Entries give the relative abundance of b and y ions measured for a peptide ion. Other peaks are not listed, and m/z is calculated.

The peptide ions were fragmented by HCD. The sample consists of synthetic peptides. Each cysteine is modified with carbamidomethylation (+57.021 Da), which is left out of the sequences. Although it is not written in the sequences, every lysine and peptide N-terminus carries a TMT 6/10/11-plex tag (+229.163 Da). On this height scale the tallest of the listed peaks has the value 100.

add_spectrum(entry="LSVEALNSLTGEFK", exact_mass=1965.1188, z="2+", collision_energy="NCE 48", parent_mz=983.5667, x=[343.254,376.276,430.286,523.344,529.355,652.387,658.397,709.408,729.434,810.456,842.518,923.540,956.561,1010.572,1043.593,1124.615], rel=[75,35,100,26,40,4,94,14,45,11,16,4,10,4,3,2], ion=["b1","y1","b2","y2","b3","y3","b4","y4","b5","y5","b6","y6","b7","y7","b8","y8"])

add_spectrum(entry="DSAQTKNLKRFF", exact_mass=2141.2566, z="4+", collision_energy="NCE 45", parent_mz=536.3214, x=[166.086,276.176,313.155,345.197,413.760,432.229,469.256,470.971,503.266,527.324,545.319,547.340,558.677,600.029,602.340,631.325,658.882,732.373,826.514,1053.641], rel=[19,2,11,100,2,83,10,1,82,3,24,3,14,18,25,32,7,10,3,2], ion=["y1","y4+++","y2","b1","y4++","b2","y3","y7+++","b3","y6++","b6++","y9+++","b9+++","y11+++","b7++","b4","b8++","b5","y4","y6"])

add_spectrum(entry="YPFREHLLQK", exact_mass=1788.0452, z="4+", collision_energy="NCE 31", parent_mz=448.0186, x=[252.671,309.213,353.857,376.276,391.552,393.234,397.232,429.247,461.753,471.933,504.334,530.282,586.824,617.418,643.366,698.917,1059.557], rel=[3,2,6,31,3,4,2,2,7,1,47,100,47,9,11,1,2], ion=["y2++","y3++","b6+++","y1","b7+++","b1","b4++","b8+++","b5++","b9+++","y2","b6++","b7++","y3","b8++","y9++","b6"])

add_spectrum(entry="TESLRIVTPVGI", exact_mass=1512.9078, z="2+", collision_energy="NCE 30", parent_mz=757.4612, x=[189.123,331.218,385.245,460.260,486.292,514.819,565.343,592.356,613.869,663.403,691.914,1028.630,1054.662,1129.678,1183.704], rel=[5,12,54,18,18,18,41,5,12,100,64,11,12,20,5], ion=["y2","b1","y4","b2","y5","b7++","b8++","y11++","b9++","b10++","b11++","b7","y10","b8","y11"])

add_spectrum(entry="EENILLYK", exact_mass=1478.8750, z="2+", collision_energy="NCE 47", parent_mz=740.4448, x=[359.213,376.276,488.255,539.339,602.298,652.423,715.382,765.507,828.466,941.551], rel=[40,31,48,20,100,11,38,5,18,3], ion=["b1","y1","b2","y2","b3","y3","b4","y4","b5","b6"])

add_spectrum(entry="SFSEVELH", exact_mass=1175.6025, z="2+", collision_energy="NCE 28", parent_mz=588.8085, x=[156.077,269.161,317.202,398.203,464.271,497.272,551.303,680.345,779.414,908.456,1021.540], rel=[78,20,1,3,2,2,2,24,23,100,72], ion=["y1","y2","b1","y3","b2","y4","b3","b4","b5","b6","b7"])

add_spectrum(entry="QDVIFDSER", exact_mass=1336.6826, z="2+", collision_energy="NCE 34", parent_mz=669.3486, x=[175.119,304.162,358.229,391.194,473.256,506.221,572.324,653.289,685.408,766.373,832.477,865.441,947.504,980.468,1034.536,1163.578], rel=[52,4,19,100,52,4,33,8,39,6,9,23,39,11,3,6], ion=["y1","y2","b1","y3","b2","y4","b3","y5","b4","y6","b5","y7","b6","y8","b7","b8"])

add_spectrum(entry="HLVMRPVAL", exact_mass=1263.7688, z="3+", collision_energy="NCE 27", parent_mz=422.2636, x=[132.102,184.118,203.139,240.660,290.194,367.229,399.260,433.765,480.313,482.292,531.826,555.361,567.344,579.382,686.402,785.470,898.554], rel=[29,5,14,10,4,49,3,13,30,2,58,5,100,5,51,18,3], ion=["y1","b1++","y2","b2++","b3++","b1","y4","b5++","b2","b6++","b7++","y5","b8++","b3","y6","y7","y8"])